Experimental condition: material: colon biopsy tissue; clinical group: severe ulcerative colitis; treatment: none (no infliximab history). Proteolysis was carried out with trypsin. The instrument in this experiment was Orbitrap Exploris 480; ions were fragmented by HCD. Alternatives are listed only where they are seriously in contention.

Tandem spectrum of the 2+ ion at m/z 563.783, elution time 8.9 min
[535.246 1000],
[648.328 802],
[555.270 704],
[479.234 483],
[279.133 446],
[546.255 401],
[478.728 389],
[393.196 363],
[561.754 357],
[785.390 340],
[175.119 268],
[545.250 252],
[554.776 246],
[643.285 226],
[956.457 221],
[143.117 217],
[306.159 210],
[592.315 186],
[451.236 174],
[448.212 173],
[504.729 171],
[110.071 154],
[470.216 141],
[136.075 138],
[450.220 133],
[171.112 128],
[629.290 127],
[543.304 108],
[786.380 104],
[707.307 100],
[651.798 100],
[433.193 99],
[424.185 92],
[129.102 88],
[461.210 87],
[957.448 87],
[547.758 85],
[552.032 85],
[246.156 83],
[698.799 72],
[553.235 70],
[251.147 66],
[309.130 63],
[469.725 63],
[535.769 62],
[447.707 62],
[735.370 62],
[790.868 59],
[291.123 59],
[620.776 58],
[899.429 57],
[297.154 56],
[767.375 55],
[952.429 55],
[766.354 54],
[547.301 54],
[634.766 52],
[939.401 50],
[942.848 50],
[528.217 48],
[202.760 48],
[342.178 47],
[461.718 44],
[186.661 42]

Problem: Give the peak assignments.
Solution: y1 at 175.119, y4 at 448.212, y5 at 535.246, y6 at 648.328, y7 at 785.390, y7++ at 393.196, y8 at 899.429, y8++ at 450.220, y9 at 956.457, y9++ at 478.728, b2 at 171.112, b4 at 342.178, b5 at 479.234, b6 at 592.315, y7-H2O at 767.375, y9-H2O++ at 469.725, y9-NH3++ at 470.216, a2 at 143.117, a5 at 451.236, precursor-H2O++ at 554.776, precursor-NH3++ at 555.270, internal-GNH at 309.130, immonium H at 110.071

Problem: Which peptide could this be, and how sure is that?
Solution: GLGNHLSGSER
Confidence: confident
Other contenders: none found